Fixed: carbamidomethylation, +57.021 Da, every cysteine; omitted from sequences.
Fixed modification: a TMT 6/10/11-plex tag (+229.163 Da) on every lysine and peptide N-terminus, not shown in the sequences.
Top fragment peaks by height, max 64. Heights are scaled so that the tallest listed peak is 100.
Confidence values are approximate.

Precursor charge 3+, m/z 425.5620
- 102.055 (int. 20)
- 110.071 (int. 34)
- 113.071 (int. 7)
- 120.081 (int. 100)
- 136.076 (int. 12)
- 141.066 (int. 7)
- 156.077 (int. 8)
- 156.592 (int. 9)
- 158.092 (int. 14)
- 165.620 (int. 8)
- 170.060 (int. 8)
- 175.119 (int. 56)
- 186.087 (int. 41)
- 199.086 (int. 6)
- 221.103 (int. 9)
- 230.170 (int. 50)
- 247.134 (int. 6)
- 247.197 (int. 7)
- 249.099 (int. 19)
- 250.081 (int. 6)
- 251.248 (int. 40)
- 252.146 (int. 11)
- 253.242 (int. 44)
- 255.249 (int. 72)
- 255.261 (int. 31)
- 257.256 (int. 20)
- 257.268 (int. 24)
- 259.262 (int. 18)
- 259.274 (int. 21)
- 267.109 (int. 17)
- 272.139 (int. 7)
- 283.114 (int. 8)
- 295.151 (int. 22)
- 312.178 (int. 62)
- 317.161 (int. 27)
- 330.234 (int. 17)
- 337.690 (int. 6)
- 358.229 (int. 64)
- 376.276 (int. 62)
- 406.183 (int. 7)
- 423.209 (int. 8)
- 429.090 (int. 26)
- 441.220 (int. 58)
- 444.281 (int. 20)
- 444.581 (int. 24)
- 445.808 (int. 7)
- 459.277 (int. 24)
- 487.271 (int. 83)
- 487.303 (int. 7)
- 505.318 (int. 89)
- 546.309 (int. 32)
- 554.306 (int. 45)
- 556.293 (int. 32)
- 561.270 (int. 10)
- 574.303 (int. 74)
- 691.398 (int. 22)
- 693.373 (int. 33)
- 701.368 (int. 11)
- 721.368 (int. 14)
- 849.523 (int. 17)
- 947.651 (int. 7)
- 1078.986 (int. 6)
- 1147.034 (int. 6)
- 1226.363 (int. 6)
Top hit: QESFIEHR (99%)
Monoisotopic mass: 1273.6618 Da | Mass error: +1.9 ppm | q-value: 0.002 | Protein: Vigilin (A0A3Q2GMX5) | Protein positions: 9-16 | Observed mass: 1273.664 Da
Peak identities: 175.119 y1, 312.178 y2, 156.592 y2^2, 441.220 y3, 554.306 y4, 701.368 y5, 358.229 b1, 487.271 b2, 574.303 b3, 721.368 b4, 158.092 y1-NH3, 295.151 y2-NH3, 423.209 y3-H2O, 556.293 b3-H2O, 330.234 a1, 459.277 a2, 546.309 a3, 693.373 a4, 249.099 internal EH-H2O, 267.109 internal EH, 102.055 immonium E, 110.071 immonium H, 120.081 immonium F, 230.170 cleaved tag

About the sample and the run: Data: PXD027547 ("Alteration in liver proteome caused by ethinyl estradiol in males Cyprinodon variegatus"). This sample is of Cyprinodon variegatus origin. The sample: run type: fraction series; material: liver; sex: male; TMT mix: 5 ethinyl estradiol 100 ng/L pools and 5 solvent control (DMSO) pools; time: 7 days exposure. Peptides were generated by digestion with trypsin. Tandem mass spectra were obtained on LTQ Orbitrap Elite.